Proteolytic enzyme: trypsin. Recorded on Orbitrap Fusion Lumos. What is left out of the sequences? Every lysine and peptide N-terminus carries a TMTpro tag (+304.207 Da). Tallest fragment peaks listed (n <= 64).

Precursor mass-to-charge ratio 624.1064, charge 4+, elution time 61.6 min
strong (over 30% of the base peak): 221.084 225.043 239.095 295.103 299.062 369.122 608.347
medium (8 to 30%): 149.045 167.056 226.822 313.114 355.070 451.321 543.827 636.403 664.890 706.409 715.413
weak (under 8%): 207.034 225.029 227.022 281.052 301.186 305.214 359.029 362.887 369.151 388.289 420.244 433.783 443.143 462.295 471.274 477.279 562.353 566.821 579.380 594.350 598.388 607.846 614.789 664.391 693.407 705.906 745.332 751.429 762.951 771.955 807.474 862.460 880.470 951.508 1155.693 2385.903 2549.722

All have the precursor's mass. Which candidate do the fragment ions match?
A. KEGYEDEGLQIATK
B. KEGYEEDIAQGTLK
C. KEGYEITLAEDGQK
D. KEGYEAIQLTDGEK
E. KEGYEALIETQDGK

KEGYEITLAEDGQK, candidate C. Compare the matched b and y ions: 5 for A, 5 for B, 14 for C, 5 for D and 6 for E.

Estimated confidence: 99%
Matched peaks: 451.32 y1 +K, 579.38 y2 +Q, 636.40 y3 +G, 751.43 y4 +D, 880.47 y5 +E, 951.51 y6 +A, 433.78 b2^2 +KE, 462.30 b3^2 +G, 543.83 b4^2 +Y, 608.35 b5^2 +E, 664.89 b6^2 +I, 715.41 b7^2 +T, 771.96 b8^2 +L, 807.47 b9^2 +A, 562.35 y2-NH3, 862.46 y5-H2O, 706.41 b7-H2O^2, 762.95 b8-H2O^2, 305.21 whole tag